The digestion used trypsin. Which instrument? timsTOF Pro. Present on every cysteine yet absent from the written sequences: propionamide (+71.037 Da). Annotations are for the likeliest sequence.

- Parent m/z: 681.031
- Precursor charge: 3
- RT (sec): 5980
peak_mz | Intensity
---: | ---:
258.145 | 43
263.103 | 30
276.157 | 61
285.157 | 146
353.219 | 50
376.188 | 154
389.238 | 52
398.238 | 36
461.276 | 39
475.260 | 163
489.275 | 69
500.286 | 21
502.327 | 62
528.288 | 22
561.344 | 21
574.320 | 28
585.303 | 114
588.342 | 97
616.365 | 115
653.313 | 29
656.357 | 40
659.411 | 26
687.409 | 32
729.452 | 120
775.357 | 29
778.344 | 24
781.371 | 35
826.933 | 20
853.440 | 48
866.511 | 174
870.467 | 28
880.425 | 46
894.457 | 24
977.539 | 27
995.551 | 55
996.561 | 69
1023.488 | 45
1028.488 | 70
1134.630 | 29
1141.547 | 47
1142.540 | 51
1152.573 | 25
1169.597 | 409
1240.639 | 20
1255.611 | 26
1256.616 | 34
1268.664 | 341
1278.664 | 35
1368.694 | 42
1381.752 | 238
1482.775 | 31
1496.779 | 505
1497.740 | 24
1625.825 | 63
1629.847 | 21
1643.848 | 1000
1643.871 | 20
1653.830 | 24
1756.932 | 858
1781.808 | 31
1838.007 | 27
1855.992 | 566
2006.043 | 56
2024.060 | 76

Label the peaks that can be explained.
258.145 y(2)-18, 263.103 int(FD), 276.157 y(2), 285.157 b(3), 376.188 int(LFD), 389.238 y(3), 398.238 b(4), 489.275 y(8)-18^2, 502.327 y(4), 528.288 b(5)-17, 585.303 y(9)^2, 616.365 y(5), 729.452 y(6), 826.933 b(14)^2, 866.511 y(7), 870.467 y(14)-17^2, 977.539 y(8)-18, 995.551 y(8), 996.561 y(8)+i, 1152.573 y(9)-17, 1169.597 y(9), 1268.664 y(10), 1381.752 y(11), 1496.779 y(12), 1625.825 y(13)-18, 1643.848 y(13), 1756.932 y(14), 1838.007 y(15)-18, 1855.992 y(15)

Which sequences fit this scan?
GQVLFDLVCEHLNLLEK (confident, 99%)

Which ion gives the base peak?
At m/z 1643.848: y(13), corresponding to the last 13 residues (FDLVCEHLNLLEK), charge 1+.

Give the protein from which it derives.
Band 4.1-like protein 1 (EPB41L1, Q9H4G0), residues 119 to 135.

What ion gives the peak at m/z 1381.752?
What appears at m/z 1381.752 is y(11), namely the last 11 residues (LVCEHLNLLEK), charge 1+.

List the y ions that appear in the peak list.
y2, y3, y4, y5, y6, y7, y8, y9, y10, y11, y12, y13, y14 and y15.